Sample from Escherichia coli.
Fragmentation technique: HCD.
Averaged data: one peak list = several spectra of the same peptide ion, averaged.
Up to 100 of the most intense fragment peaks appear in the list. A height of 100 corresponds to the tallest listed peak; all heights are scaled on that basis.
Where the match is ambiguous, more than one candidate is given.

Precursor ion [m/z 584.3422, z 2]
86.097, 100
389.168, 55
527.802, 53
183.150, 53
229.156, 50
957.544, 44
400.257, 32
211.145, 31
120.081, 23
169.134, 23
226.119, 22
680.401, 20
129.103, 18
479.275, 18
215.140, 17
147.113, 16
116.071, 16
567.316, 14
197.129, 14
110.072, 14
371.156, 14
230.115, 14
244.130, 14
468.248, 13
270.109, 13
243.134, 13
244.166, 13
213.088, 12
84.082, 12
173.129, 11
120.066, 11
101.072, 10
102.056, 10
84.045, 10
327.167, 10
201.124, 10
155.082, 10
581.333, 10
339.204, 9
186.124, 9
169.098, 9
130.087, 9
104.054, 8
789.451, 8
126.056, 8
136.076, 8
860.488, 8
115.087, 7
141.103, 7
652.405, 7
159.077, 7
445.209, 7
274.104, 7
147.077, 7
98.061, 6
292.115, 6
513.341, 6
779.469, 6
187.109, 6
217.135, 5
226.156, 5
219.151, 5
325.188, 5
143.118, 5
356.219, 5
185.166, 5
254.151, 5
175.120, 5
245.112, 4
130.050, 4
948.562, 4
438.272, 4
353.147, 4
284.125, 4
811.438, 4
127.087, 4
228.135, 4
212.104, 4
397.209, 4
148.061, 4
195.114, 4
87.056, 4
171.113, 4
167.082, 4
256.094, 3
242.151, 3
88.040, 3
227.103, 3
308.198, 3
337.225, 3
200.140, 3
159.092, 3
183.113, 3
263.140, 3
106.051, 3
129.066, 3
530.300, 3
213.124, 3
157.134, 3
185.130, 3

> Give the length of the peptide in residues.
11 amino acid residues.

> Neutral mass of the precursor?
Using (m/z − 1.00728) × 2, the mass is 1166.670 Da.

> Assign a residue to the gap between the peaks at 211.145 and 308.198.
The separation is 97.053, consistent with proline (P) at residue mass 97.053.

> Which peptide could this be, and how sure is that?
  LPPAFELPGVK, probability 99%

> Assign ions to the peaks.
mz,ion
84.045,imm E-H2O
84.082,imm K-NH3
86.097,imm L/I
102.056,imm E
120.081,imm F
129.103,y1-H2O
130.087,y1-NH3
147.113,y1
183.150,a2
211.145,b2
229.156,y2-NH3
254.151,internal PGV
308.198,b3
397.209,internal ELPG
400.257,y4
445.209,internal PAFE
479.275,y9(2+)
513.341,y5
527.802,y10(2+)
789.451,y7
860.488,y8
957.544,y9

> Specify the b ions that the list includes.
b2 and b3.

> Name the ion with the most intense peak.
m/z: 86.097 | Ion: imm L/I | Description: the immonium ion of leucine or isoleucine

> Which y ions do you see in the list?
y1, y4, y5, y7, y8, y9 and y10.